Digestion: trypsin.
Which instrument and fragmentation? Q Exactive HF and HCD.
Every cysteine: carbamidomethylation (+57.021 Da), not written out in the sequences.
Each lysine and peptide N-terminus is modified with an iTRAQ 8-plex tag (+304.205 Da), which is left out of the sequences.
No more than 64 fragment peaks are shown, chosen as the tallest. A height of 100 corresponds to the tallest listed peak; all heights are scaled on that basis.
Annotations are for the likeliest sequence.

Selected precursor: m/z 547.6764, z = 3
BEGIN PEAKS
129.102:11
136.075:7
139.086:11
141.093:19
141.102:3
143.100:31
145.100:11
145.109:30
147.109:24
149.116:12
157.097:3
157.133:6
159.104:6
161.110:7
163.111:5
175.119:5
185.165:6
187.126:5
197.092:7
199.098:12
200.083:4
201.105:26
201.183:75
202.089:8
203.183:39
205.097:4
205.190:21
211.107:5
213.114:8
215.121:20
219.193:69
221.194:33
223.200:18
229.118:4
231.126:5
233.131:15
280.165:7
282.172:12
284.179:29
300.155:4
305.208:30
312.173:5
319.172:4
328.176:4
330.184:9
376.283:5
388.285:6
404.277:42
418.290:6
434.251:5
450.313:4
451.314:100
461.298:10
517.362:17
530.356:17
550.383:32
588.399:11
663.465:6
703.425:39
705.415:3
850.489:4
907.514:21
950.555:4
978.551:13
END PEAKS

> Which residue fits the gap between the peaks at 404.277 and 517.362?
The gap equals 113.085 and corresponds to leucine or isoleucine (L/I), which has a residue mass of 113.084.

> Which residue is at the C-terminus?
Lysine (K).

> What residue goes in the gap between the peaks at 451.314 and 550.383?
A residue mass of 99.068, that of valine (V), matches the observed gap of 99.069.

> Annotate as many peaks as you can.
451.314 is y1, 550.383 is y2, 663.465 is y3, 404.277 is b1, 517.362 is b2, 588.399 is b3, 703.425 is b4, 850.489 is b5, 907.514 is b6, 978.551 is b7, 376.283 is a1, 950.555 is a7, 300.155 is internal-LAD, 305.208 is tag ion

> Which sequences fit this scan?
VLADFGAIVK
P(correct): 99%